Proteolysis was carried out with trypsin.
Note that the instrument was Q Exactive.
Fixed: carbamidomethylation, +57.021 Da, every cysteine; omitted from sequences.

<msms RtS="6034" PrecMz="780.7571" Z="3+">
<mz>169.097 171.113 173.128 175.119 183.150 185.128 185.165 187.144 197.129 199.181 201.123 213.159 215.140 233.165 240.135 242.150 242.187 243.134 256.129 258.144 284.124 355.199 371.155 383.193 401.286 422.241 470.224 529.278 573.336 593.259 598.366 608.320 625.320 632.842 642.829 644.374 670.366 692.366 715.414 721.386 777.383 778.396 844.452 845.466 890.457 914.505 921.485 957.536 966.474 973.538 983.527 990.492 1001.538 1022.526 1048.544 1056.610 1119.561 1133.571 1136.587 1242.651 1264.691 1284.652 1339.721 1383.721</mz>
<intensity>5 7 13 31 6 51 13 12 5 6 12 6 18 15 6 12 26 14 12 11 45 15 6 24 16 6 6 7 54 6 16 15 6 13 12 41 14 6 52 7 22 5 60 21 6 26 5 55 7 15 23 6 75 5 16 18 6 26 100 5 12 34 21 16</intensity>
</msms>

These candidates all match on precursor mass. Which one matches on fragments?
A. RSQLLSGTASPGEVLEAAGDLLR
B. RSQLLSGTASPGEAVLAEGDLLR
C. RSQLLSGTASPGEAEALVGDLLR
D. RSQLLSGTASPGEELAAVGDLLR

A fits best. b and y ion matches: 18 for A, 13 for B, 14 for C and 13 for D.

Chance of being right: 0.99
Fragment annotation:
  1001.538 b_10
  844.452 y_8
  957.536 y_9
  573.336 y_5
  715.414 y_7
  284.124 PGE internal
  644.374 y_6
  1284.652 b_13
  175.119 y_1
  914.505 b_9
  383.193 PGEV internal
  983.527 b_10-H2O
  1339.721 y_13
  1056.610 y_10
  215.140 LE-CO internal
  401.286 y_3
  1383.721 b_14
  598.366 b_5
  973.538 a_10
  243.134 LE internal
  670.366 y_13++
  173.128 LS-CO internal
  185.165 VL-CO internal
  242.150 QL internal
  201.123 LS internal
  642.829 b_13++
  256.129 ASP internal
  258.144 LSG internal
  213.159 VL internal
  692.366 b_14++
  371.155 SPGE internal
  625.320 PGEVLE internal
  422.241 b_8++
  240.135 LSG-H2O internal